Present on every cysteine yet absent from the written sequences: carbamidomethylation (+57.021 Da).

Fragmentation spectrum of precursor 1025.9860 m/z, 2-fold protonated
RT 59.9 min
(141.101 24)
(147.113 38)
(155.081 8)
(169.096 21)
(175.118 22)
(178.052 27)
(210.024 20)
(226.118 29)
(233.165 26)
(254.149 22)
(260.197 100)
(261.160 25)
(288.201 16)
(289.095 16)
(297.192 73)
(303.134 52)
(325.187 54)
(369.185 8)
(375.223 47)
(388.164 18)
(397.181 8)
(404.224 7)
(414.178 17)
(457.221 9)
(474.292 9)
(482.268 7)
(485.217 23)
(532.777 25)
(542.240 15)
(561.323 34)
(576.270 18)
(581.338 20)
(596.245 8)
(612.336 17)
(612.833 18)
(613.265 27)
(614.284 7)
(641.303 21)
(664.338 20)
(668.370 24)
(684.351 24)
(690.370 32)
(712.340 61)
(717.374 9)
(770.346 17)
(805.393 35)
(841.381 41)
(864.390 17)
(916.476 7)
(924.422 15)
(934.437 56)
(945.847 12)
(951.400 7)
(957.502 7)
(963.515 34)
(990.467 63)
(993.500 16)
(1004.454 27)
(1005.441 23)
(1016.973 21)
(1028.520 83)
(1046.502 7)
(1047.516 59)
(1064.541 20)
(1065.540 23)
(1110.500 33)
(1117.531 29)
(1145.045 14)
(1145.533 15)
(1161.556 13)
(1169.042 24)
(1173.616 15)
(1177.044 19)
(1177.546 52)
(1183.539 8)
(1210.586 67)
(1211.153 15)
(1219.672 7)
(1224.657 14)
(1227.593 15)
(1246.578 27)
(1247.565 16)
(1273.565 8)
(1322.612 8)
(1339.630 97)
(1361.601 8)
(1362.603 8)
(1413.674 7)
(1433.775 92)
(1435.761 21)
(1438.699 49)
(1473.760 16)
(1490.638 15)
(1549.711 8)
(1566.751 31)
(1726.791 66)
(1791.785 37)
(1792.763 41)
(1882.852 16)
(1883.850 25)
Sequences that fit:
1) APGVCQVEYLEDESVDIK, confident, 99%
Precursor error: +0.5 ppm | Explained intensity: 58% | Bond coverage: 17 of 17 | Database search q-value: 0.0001 | Neutral mass: 2049.957 Da | Stretches of unproven order: none
Explained peaks: 141.10: a2, 147.11: y1, 155.08: int. PG, 169.10: b2, 226.12: b3, 254.15: int. PGV, 260.20: y2, 289.10: int. CQ, 297.19: a4, 325.19: b4, 375.22: y3, 388.16: int. VCQ, 414.18: int. PGVC, 457.22: a5, 474.29: y4, 485.22: b5, 542.24: int. PGVCQ, 561.32: y5, 596.25: b6-NH3, 613.27: b6, 641.30: int. PGVCQV, 684.35: a7, 690.37: y6, 712.34: b7, 805.39: y7, 841.38: b8, 934.44: y8, 990.47: y17 2+, 1004.45: b9, 1016.97: p-H2O 2+, 1047.52: y9, 1117.53: b10, 1210.59: y10, 1246.58: b11, 1322.61: y11-NH3, 1339.63: y11, 1361.60: b12, 1362.60: b12 isotope, 1438.70: y12, 1490.64: b13, 1549.71: y13-NH3, 1566.75: y13, 1726.79: y14, 1791.79: b16, 1882.85: y16, 1883.85: y16 isotope

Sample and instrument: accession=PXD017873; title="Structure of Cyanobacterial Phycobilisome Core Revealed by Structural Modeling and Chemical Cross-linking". Species sampled: Synechocystis sp. PCC 6803 substr. GT-S. The study aims to model the structure of the cyanobacterial phycobilisome core and its coupling to the photosystems. Isolated phycobilisome core preparations were cross-linked with an isotope-coded cross-linker, and the cross-links were identified by mass spectrometry. The cross-link restraints were combined with homology modeling. Enzyme used for proteolysis: trypsin. Spectra were acquired on Q Exactive HF.